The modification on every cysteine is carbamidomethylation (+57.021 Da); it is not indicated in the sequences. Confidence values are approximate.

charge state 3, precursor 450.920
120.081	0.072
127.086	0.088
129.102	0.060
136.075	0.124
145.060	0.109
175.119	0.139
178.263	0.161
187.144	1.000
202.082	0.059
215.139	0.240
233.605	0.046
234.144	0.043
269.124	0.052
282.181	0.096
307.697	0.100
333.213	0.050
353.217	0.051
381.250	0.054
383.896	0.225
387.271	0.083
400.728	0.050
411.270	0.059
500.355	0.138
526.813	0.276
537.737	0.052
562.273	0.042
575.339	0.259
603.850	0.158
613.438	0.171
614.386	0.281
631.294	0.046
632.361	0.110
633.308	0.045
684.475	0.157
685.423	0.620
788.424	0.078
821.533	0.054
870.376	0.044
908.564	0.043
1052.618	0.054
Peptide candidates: {"SGGPGSSHALLLVR": "99%"}
PTMs: none | Theoretical neutral mass: 1349.7415 Da | Bond coverage: 11 of 13 | Protein match: Leucine-rich PPR motif-containing protein, mitochondrial (LRPPRC, A0A096N260) | Position in protein: 179-192 | Residues the ladder does not order: G5-S6, L12-V13
Labelled peaks:
- 145.060: b2
- 175.119: y1
- 202.082: b3
- 269.124: GGPG internal
- 383.896: y11+++
- 387.271: y3
- 411.270: y7++
- 500.355: y4
- 526.813: y10++
- 575.339: y11++
- 603.850: y12++
- 613.438: y5
- 632.361: y13++
- 684.475: y6
- 821.533: y7
- 908.564: y8
- 1052.618: y10

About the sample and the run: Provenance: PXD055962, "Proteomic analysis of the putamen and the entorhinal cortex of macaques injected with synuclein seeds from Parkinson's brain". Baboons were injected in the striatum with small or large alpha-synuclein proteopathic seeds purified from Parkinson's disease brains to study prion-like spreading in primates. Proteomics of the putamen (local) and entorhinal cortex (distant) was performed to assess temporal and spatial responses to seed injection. Conditions of this sample: organism: Papio (baboon). Proteins were subjected to digestion with trypsin. Peptides were fragmented with HCD and the spectra were recorded on Orbitrap Fusion Lumos.